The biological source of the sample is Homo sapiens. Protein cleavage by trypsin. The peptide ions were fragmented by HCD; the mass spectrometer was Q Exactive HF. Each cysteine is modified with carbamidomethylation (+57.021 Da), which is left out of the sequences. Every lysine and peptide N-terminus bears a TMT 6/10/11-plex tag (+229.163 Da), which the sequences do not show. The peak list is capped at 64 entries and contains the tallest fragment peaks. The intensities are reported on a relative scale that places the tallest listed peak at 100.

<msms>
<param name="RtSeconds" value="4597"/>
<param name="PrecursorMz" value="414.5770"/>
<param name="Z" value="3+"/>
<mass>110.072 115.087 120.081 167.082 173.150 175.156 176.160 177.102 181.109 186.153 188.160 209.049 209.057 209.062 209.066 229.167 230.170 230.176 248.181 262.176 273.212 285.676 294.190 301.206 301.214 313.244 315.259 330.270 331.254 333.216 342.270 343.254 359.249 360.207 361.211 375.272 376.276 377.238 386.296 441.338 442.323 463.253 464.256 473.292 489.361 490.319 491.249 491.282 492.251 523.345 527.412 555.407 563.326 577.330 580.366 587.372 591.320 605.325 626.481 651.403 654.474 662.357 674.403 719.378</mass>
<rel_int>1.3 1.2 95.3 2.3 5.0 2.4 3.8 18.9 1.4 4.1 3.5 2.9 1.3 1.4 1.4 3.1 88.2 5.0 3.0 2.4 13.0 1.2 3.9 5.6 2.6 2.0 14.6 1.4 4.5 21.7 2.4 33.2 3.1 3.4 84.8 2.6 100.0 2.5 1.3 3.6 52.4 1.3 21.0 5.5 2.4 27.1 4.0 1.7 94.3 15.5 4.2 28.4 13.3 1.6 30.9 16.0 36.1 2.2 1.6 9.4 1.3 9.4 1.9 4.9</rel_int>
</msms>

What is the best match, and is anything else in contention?
MMVAGFK
Match probability: 0.99

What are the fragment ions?
F immonium = 120.08; whole tag = 230.17; y2^2 = 262.18; a1 = 333.22; y1-NH3 = 359.25; b1 = 361.21; y1 = 376.28; a2 = 464.26; b2 = 492.25; y2 = 523.35; a3 = 563.33; y3 = 580.37; b3 = 591.32; y4 = 651.40; b4 = 662.36; b5 = 719.38